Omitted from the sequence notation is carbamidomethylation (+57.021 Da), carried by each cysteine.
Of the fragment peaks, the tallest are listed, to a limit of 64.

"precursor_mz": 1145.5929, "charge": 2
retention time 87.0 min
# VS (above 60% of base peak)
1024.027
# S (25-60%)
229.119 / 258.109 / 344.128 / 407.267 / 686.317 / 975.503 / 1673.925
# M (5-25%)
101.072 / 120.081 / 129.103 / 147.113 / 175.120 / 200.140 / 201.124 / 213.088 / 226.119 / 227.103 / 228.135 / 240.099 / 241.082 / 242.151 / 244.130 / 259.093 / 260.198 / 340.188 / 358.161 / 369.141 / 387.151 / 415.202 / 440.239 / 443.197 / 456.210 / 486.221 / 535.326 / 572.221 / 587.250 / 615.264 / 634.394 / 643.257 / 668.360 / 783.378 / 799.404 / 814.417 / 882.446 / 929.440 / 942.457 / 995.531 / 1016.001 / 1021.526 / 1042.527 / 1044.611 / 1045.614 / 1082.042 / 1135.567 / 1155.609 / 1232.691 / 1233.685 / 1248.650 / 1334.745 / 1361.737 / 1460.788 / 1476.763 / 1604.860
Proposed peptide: KDPDMVKDIINEEEVQFLK
Estimated confidence: firm
Modified residues: none
Molecular formula: C101H164N24O34S
Matched intensity: 66%
Source protein: Alanine--tRNA ligase, cytoplasmic (AARS1, P49588)
Neutral mass: 2289.171 Da
Explained peaks:
101.07: Imm-Q
120.08: Imm-F
129.10: y1-H2O
147.11: y1
200.14: IN-CO internal
201.12: DI-CO internal
213.09: DP internal
226.12: b2-H2O
227.10: b2-NH3
228.14: IN internal
229.12: DI internal
241.08: EE-H2O internal
244.13: b2
259.09: EE internal
260.20: y2
344.13: PDM internal
358.16: EEV internal
407.27: y3
443.20: PDMV internal
456.21: b4
486.22: INEE internal
535.33: y4
587.25: b5
634.39: y5
686.32: b6
814.42: b7
929.44: b8
942.46: b16++
975.50: y16++
1016.00: b17++
1021.53: y8
1024.03: y17++
1042.53: b9
1135.57: y9
1155.61: b10
1248.65: y10
1361.74: y11
1476.76: y12
1604.86: y13

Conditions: The sample derives from Homo sapiens. Sample details: material: kidney tissue; method: LC-MS/MS, Q Exactive HF. Protease for the digest: trypsin. How were the ions fragmented? By HCD.